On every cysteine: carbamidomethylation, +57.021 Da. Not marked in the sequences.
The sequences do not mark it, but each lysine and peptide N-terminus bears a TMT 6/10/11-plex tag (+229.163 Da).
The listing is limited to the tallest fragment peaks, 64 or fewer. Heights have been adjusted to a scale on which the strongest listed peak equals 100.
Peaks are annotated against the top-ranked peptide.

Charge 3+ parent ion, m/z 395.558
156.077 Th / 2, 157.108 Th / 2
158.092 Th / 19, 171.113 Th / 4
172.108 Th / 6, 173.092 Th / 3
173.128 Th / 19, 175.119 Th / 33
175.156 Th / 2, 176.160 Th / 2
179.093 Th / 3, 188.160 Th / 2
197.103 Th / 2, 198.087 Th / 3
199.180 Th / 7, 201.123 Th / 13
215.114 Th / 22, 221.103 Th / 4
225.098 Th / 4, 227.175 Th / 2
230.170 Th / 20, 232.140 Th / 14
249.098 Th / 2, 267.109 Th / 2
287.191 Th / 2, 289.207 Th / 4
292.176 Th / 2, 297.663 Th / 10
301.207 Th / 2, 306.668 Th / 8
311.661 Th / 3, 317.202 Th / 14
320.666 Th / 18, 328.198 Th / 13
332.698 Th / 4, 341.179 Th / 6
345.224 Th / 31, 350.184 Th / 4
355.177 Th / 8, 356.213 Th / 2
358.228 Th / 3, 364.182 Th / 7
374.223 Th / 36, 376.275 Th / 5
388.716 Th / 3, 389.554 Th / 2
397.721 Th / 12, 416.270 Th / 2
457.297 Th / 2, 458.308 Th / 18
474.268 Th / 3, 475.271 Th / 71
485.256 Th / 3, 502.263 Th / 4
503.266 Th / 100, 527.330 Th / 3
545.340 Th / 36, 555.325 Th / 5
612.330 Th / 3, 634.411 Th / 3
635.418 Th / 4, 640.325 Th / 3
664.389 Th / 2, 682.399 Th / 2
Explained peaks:
175.119,y1
232.140,y2
345.224,y3
458.308,y4
545.340,y5
682.399,y6
317.202,b1
374.223,b2
503.266,b3
640.325,b4
320.666,b4++
364.182,b5++
157.108,y1-H2O
158.092,y1-NH3
215.114,y2-NH3
328.198,y3-NH3
527.330,y5-H2O
664.389,y6-H2O
332.698,y6-H2O++
356.213,b2-H2O
485.256,b3-H2O
311.661,b4-H2O++
355.177,b5-H2O++
289.207,a1
475.271,a3
612.330,a4
389.554,precursor-H2O+++
171.113,internal-IG
173.128,internal-SI-CO
197.103,internal-HS-CO
199.180,internal-II-CO
201.123,internal-SI
225.098,internal-HS
227.175,internal-II
249.098,internal-EH-H2O
267.109,internal-EH
230.170,intact tag
Match: SGEHSIIGR, 0.99
Modified residues: only the fixed ones; Molecular formula: C47[13C]4H86N15[15N]O16; Monoisotopic mass: 1183.6512 Da; Cleavages seen: 8 of 8; From protein: Superoxide dismutase [Cu-Zn] (Sod1, P08228); Protein's organism: Mus musculus; Measured neutral mass: 1183.652 Da; Stretches of unproven order: none

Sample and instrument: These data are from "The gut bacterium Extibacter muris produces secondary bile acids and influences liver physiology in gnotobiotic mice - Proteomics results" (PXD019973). Sample source (organism): Mus musculus. The sample: material: liver. The proteins had been digested by trypsin. The experiment used Q Exactive HF as its mass spectrometer.